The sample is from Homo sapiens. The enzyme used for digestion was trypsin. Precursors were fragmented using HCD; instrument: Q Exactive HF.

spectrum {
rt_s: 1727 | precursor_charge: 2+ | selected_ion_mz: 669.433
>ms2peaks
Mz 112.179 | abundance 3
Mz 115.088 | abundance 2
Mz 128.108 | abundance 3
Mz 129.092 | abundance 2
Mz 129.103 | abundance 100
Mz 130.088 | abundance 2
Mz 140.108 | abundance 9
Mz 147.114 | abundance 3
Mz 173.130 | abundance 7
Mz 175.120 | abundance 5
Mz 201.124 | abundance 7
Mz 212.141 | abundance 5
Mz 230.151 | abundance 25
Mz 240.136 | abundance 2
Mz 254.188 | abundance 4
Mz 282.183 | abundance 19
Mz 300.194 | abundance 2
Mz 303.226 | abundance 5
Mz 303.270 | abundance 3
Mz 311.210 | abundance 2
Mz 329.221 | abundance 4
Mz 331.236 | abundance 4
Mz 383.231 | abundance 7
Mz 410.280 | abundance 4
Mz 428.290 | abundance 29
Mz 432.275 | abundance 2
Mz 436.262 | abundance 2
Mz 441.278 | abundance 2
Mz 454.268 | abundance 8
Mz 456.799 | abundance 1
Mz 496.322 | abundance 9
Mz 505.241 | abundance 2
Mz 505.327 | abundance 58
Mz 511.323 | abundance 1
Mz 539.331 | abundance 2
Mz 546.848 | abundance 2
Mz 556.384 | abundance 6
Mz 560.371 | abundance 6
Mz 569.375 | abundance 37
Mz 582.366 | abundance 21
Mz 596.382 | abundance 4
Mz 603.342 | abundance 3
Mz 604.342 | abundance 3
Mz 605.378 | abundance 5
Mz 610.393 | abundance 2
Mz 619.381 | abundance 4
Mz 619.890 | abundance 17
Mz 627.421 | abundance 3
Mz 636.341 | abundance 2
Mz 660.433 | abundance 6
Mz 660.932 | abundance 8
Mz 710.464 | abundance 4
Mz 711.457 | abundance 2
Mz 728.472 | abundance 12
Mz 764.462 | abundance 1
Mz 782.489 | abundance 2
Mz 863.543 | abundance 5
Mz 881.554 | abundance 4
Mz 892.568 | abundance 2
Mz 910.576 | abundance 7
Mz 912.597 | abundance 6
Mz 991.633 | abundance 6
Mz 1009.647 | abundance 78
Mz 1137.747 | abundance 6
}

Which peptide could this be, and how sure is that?
VTKPK(+56.03)TAKPK(+56.03)K - 90%

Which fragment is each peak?
129.103 (y1-H2O), 130.088 (y1-NH3), 147.114 (y1), 173.130 (a2), 201.124 (b2), 212.141 (int(TK-H2O)), 230.151 (int(TK)), 254.188 (int(PK(+56.03)-CO)), 282.183 (int(PK(+56.03))), 311.210 (b3-H2O), 329.221 (b3), 331.236 (y2), 383.231 (b7-NH3++), 410.280 (y3-H2O), 428.290 (y3), 454.268 (int(PK(+56.03)TA)), 456.799 (y7++), 496.322 (y8-H2O++), 505.327 (y8++), 511.323 (int(TKPK(+56.03))), 556.384 (y4), 560.371 (y9-H2O++), 569.375 (y9++), 582.366 (int(PK(+56.03)TAK)), 596.382 (b10++), 610.393 (b5), 627.421 (y5), 660.433 (precursor-H2O++), 660.932 (precursor-H2O++ 13C), 710.464 (y6-H2O), 728.472 (y6), 782.489 (b7), 892.568 (b8-H2O), 910.576 (b8), 912.597 (y7), 991.633 (y8-H2O), 1009.647 (y8), 1137.747 (y9)

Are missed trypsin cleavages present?
None present.